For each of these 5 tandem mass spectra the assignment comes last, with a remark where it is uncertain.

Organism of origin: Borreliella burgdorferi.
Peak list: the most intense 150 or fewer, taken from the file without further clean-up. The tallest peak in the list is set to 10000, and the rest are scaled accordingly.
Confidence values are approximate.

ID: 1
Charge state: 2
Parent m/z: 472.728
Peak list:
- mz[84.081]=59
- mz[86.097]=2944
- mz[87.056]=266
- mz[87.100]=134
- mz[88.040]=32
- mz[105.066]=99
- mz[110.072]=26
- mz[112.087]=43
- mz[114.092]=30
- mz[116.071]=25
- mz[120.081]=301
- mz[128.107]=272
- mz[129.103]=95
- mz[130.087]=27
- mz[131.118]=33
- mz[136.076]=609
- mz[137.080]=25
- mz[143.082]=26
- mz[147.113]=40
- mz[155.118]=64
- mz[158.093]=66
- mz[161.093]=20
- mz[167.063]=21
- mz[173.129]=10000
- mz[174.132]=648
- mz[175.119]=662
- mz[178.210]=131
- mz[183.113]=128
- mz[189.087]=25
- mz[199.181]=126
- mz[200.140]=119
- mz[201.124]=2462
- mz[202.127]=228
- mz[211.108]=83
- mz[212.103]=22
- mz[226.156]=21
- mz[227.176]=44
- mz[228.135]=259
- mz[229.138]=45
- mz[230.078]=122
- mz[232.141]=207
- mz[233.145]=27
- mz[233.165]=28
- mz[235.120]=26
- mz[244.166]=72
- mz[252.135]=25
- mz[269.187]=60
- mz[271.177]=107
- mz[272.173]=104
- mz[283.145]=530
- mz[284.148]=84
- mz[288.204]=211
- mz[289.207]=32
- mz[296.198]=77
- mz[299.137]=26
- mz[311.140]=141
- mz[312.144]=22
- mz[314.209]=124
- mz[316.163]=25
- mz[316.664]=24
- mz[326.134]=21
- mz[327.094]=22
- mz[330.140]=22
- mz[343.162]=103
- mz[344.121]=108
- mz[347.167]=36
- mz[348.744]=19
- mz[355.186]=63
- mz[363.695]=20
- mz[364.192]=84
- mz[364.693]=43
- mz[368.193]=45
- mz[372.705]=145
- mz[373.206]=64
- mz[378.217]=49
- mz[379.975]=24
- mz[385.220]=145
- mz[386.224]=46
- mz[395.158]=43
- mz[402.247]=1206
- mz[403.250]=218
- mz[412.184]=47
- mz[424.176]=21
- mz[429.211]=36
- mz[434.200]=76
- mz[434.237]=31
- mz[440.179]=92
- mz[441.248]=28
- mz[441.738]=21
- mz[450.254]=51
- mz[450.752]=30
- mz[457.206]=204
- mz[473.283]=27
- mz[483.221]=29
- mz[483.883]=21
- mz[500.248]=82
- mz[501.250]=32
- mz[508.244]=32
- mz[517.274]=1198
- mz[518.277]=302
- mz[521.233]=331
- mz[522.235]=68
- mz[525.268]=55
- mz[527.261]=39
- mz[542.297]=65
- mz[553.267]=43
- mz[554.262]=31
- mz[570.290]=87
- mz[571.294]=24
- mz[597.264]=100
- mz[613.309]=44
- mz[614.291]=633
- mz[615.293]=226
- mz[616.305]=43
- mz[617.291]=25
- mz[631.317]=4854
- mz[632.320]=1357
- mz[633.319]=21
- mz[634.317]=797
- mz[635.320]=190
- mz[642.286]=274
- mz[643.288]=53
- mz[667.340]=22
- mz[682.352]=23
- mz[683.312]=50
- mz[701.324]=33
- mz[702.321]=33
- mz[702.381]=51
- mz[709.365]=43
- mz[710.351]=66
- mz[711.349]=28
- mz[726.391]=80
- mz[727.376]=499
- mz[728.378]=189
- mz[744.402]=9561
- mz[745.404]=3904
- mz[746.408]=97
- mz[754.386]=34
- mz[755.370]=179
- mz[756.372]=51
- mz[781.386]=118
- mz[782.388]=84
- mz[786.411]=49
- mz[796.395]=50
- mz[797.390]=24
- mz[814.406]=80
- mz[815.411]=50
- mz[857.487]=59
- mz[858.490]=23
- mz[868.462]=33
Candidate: YFNN[Deamidated]NIR as its M+3 isotope (confidence 90%)
PTMs: deamidation on N4
Molecular formula: C42H60N12O13
Calculated mass: 940.4403 Da
Bond coverage: 5 of 6
Labelled peaks: 86.097 [imm(L/I)], 87.056 [imm(N)], 87.100 [imm(L/I) isotope], 112.087 [imm(R-17)], 120.081 [imm(F)], 136.076 [imm(Y)], 137.080 [imm(Y) isotope], 158.093 [y1-17], 175.119 [y1], 271.177 [y2-17], 283.145 [a2], 284.148 [a2 isotope], 288.204 [y2], 289.207 [y2 isotope], 311.140 [b2], 312.144 [b2 isotope], 316.163 [y5(2+)], 316.664 [y5(2+) isotope], 343.162 [int. N[Deamidated]NI], 344.121 [int. NN[Deamidated]N], 385.220 [y3-17], 386.224 [y3-17 isotope], 402.247 [y3], 403.250 [y3 isotope], 457.206 [int. NN[Deamidated]NI], 500.248 [y4-17], 501.250 [y4-17 isotope], 517.274 [y4], 518.277 [y4 isotope], 614.291 [y5-17], 615.293 [y5-17 isotope], 616.305 [y5-17 2nd isotope], 631.317 [y5], 632.320 [y5 isotope], 633.319 [y5 2nd isotope], 634.317 [y5 3rd isotope]

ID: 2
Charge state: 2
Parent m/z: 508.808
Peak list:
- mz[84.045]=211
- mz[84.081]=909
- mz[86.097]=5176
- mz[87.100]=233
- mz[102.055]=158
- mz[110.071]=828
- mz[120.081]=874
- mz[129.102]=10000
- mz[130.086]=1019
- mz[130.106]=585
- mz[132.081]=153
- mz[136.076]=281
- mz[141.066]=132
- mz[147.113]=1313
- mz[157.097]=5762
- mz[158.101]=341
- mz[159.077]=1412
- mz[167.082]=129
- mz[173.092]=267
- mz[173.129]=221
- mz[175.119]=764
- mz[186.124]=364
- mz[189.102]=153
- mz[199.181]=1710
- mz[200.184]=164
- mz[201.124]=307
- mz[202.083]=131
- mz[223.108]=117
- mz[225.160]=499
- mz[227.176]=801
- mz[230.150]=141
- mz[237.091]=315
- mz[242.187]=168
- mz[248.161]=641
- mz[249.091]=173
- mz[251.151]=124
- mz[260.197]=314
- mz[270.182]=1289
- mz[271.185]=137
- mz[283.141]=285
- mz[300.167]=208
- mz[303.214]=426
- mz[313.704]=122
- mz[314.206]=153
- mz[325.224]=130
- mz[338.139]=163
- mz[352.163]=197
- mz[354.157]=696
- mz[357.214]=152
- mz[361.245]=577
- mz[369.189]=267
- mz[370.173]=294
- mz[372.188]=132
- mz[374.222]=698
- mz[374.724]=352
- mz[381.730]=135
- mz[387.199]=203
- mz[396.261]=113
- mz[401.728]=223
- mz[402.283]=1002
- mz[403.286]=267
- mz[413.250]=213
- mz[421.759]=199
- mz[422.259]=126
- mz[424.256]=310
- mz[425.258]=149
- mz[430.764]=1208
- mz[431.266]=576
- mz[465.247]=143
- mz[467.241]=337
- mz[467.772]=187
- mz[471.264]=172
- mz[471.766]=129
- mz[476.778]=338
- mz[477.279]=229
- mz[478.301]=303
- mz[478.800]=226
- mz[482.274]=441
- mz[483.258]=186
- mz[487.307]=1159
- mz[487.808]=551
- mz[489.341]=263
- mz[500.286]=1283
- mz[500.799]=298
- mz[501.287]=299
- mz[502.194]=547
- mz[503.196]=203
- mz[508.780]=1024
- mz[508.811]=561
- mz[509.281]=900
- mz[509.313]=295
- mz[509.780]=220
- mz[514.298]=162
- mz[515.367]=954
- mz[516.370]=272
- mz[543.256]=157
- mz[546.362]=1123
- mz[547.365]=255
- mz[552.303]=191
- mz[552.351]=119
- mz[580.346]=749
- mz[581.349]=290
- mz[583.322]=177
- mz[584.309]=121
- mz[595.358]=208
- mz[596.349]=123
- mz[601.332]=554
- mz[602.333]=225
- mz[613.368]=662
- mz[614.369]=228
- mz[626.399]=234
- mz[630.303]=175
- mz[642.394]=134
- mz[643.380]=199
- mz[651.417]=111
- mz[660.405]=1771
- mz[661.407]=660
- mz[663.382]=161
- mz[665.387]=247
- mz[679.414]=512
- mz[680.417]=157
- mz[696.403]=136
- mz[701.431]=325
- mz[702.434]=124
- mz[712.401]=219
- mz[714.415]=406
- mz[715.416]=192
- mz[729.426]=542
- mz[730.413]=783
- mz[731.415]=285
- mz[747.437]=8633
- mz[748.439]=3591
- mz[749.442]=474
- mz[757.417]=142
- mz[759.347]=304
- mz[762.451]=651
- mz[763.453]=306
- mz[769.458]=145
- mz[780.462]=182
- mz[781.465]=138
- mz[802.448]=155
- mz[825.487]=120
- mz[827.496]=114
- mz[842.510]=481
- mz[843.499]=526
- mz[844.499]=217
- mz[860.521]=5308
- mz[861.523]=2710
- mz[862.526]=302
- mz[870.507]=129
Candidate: [Acetyl]-ILSNGKLTK as its M+1 isotope (confidence 90%)
PTMs: acetylation on the N-terminus
Molecular formula: C45H82N12O14
Calculated mass: 1014.6073 Da
Bond coverage: 8 of 8
Labelled peaks: 84.081 [imm(K-17)], 86.097 [imm(L/I)], 87.100 [imm(L/I) isotope], 129.102 [y1-18], 130.086 [y1-17], 130.106 [y1-18 isotope], 147.113 [y1], 230.150 [y2-18], 248.161 [y2], 300.167 [int. NGK], 361.245 [y3], 372.188 [int. LSNG], 374.222 [y7(2+)], 374.724 [y7(2+) isotope], 387.199 [int. SNGK], 413.250 [int. NGKL], 421.759 [y8-18(2+)], 422.259 [y8-18(2+) isotope], 430.764 [y8(2+)], 431.266 [y8(2+) isotope], 489.341 [y4], 546.362 [y5], 547.365 [y5 isotope], 642.394 [y6-18], 643.380 [y6-17], 660.405 [y6], 661.407 [y6 isotope], 729.426 [y7-18], 730.413 [y7-17], 731.415 [y7-17 isotope], 747.437 [y7], 748.439 [y7 isotope], 749.442 [y7 2nd isotope], 842.510 [y8-18], 843.499 [y8-17], 844.499 [y8-17 isotope], 860.521 [y8], 861.523 [y8 isotope], 862.526 [y8 2nd isotope]

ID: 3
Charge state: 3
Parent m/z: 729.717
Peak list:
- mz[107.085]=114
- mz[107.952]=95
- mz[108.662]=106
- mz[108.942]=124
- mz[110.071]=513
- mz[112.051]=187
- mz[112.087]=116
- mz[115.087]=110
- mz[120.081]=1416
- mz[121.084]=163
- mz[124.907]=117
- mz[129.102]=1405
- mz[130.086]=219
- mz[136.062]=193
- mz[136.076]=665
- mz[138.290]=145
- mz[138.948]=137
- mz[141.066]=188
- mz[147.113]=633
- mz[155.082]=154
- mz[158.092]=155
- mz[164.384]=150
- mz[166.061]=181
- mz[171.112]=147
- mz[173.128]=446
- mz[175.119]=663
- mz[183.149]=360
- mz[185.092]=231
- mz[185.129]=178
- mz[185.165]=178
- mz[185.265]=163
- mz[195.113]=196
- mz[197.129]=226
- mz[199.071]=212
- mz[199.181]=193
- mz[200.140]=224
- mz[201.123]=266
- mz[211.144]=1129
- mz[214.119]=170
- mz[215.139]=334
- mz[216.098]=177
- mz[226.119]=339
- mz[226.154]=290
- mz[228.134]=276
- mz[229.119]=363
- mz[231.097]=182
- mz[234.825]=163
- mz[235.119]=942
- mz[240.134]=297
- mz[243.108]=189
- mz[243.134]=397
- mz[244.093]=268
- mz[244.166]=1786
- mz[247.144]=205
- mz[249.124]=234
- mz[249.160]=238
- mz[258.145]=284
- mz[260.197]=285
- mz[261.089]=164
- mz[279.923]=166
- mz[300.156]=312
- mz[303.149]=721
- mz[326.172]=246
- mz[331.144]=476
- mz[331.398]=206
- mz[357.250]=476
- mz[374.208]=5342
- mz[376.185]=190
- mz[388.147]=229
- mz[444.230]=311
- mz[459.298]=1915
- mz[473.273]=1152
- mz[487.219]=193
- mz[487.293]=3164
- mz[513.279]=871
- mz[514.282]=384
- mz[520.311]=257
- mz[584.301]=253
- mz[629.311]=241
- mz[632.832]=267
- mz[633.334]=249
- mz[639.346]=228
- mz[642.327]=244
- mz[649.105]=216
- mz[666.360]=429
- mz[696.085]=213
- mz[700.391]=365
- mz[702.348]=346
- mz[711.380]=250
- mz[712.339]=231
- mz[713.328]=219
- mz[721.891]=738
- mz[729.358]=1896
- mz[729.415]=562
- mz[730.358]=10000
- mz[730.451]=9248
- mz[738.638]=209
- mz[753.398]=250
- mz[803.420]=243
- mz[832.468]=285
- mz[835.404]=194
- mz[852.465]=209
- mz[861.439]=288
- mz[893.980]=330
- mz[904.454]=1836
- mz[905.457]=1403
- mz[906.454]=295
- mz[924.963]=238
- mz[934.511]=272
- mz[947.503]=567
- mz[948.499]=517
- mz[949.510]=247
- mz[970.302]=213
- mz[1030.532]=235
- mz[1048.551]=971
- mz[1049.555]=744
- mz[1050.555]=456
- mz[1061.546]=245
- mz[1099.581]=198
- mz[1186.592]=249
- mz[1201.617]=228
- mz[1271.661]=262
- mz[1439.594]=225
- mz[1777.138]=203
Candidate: no peptide assigned

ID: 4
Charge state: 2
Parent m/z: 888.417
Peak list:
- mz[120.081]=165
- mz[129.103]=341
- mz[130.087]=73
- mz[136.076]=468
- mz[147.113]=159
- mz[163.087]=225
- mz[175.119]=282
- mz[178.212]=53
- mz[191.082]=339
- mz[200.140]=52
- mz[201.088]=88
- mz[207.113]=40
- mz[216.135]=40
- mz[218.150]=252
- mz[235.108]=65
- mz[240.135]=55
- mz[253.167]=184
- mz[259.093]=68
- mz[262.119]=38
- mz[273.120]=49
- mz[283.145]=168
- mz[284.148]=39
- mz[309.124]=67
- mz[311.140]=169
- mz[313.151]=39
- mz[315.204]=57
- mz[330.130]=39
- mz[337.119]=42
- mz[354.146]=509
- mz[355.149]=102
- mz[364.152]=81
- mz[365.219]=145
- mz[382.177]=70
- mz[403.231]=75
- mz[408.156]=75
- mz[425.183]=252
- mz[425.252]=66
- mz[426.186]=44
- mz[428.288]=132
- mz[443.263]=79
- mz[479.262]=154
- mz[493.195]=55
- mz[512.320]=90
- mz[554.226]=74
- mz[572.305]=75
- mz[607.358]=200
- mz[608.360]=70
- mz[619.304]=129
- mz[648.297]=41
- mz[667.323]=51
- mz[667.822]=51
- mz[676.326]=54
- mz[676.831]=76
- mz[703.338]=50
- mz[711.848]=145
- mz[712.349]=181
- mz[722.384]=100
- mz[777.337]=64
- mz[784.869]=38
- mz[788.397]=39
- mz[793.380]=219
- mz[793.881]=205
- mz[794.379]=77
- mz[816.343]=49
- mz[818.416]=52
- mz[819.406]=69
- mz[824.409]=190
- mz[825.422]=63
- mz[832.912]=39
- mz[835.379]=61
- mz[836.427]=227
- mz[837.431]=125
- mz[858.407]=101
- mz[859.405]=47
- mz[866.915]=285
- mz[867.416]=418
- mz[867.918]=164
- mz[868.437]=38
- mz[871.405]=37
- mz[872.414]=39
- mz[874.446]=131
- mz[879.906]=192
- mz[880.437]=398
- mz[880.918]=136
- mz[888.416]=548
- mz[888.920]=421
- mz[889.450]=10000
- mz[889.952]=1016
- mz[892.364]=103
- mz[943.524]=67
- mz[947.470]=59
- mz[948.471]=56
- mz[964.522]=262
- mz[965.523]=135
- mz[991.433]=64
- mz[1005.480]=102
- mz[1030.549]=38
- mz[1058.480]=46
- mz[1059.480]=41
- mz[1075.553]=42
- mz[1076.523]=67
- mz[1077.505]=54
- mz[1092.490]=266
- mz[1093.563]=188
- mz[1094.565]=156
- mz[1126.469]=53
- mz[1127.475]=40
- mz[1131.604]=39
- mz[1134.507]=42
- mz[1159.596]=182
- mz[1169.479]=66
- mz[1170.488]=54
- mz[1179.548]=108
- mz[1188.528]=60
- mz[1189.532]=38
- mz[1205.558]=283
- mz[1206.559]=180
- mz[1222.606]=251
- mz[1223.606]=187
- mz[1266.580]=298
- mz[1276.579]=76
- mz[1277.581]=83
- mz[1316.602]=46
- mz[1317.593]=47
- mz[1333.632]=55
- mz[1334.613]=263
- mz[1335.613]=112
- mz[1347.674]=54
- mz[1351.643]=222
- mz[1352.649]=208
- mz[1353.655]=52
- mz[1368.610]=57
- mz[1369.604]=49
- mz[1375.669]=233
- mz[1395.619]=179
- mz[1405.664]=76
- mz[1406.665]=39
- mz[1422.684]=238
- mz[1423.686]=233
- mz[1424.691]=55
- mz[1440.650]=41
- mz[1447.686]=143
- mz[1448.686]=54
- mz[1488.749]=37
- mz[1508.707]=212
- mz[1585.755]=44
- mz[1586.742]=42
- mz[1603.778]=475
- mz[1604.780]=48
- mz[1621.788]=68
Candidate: [Acetyl]-FYAEEEKNDKNFAK as its M+1 isotope (confidence 99%)
PTMs: acetylation on the N-terminus
Molecular formula: C80H115N19O27
Calculated mass: 1773.8210 Da
Bond coverage: 13 of 13
Labelled peaks: 120.081 [imm(F)], 129.103 [y1-18], 130.087 [y1-17], 136.076 [imm(Y)], 147.113 [y1], 200.140 [y2-18], 218.150 [y2], 330.130 [int. AEE], 364.152 [int. YAE], 365.219 [y3], 479.262 [y4], 493.195 [int. YAEE], 607.358 [y5], 608.360 [y5 isotope], 667.323 [y11-18(2+)], 667.822 [y11-18(2+) isotope], 676.326 [y11(2+)], 676.831 [y11(2+) isotope], 703.338 [y12-17(2+)], 711.848 [y12(2+)], 712.349 [y12(2+) isotope], 722.384 [y6], 784.869 [y13-17(2+)], 793.380 [y13(2+)], 793.881 [y13(2+) isotope], 794.379 [y13(2+) 2nd isotope], 818.416 [y7-18], 819.406 [y7-17], 836.427 [y7], 837.431 [y7 isotope], 964.522 [y8], 965.523 [y8 isotope], 1075.553 [y9-18], 1093.563 [y9], 1094.565 [y9 isotope], 1222.606 [y10], 1223.606 [y10 isotope], 1333.632 [y11-18], 1334.613 [y11-17], 1335.613 [y11-17 isotope], 1351.643 [y11], 1352.649 [y11 isotope], 1353.655 [y11 2nd isotope], 1405.664 [y12-17], 1406.665 [y12-17 isotope], 1422.684 [y12], 1423.686 [y12 isotope], 1424.691 [y12 2nd isotope], 1585.755 [y13], 1586.742 [y13 isotope]

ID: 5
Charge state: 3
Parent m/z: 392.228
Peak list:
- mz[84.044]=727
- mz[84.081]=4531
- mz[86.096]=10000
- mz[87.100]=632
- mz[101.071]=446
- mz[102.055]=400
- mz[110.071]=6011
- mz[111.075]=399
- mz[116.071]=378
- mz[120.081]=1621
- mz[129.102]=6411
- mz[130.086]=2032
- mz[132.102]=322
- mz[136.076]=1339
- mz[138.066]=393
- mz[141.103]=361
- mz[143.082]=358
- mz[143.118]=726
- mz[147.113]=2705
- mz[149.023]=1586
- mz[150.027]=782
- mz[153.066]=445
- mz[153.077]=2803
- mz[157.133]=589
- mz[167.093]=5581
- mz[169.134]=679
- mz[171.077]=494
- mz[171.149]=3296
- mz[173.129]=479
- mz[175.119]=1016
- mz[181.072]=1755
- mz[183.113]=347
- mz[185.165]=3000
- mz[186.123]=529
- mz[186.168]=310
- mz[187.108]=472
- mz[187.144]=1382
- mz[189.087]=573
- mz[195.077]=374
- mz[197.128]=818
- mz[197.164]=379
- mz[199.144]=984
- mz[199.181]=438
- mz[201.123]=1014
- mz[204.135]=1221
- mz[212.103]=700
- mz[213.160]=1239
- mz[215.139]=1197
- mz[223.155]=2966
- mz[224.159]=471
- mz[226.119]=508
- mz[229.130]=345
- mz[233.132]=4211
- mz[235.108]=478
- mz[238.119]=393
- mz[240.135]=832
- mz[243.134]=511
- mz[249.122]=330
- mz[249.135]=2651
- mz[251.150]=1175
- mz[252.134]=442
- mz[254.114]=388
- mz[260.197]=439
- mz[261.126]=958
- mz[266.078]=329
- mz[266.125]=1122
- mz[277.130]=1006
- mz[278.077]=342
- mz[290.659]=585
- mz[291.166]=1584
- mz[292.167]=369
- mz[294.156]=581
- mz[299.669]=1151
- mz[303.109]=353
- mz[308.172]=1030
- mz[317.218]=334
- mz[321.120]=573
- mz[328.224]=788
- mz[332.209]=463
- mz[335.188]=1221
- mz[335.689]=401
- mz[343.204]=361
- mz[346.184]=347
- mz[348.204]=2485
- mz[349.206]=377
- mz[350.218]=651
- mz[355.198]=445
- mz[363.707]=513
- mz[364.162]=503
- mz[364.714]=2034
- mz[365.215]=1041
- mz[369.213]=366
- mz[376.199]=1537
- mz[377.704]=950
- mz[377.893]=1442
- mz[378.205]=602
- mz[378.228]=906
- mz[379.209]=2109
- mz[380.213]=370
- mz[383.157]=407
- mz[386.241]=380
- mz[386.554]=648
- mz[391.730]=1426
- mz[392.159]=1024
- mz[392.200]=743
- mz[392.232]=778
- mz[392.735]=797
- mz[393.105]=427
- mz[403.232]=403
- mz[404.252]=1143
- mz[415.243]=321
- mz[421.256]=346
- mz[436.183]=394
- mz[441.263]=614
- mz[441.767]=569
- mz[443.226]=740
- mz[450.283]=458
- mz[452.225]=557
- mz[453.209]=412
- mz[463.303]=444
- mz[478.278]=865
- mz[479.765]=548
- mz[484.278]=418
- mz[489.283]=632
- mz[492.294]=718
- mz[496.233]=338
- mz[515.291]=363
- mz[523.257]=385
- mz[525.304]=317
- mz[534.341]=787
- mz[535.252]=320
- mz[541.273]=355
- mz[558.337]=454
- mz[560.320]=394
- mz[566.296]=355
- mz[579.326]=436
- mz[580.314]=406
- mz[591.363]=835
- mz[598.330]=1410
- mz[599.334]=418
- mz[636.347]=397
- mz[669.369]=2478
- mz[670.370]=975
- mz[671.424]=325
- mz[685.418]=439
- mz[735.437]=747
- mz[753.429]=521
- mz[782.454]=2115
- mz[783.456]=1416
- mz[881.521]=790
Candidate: QNKNLAIVM[Oxidation]K (confidence 90%)
PTMs: oxidation on M9
Molecular formula: C50H91N15O15S
Calculated mass: 1173.6540 Da
Bond coverage: 5 of 9
Labelled peaks: 84.044 [imm(Q-17)], 84.081 [imm(K-17)], 86.096 [imm(L/I)], 87.100 [imm(L/I) isotope], 101.071 [a1], 129.102 [y1-18], 130.086 [y1-17], 147.113 [y1], 299.669 [b5(2+)], 335.188 [b6(2+)], 335.689 [b6(2+) isotope], 386.554 [parent-17(3+)], 392.232 [parent(3+)], 441.263 [b8(2+)], 441.767 [b8(2+) isotope], 515.291 [y9-17(2+)], 598.330 [b5], 599.334 [b5 isotope], 669.369 [b6], 670.370 [b6 isotope], 782.454 [b7], 783.456 [b7 isotope], 881.521 [b8]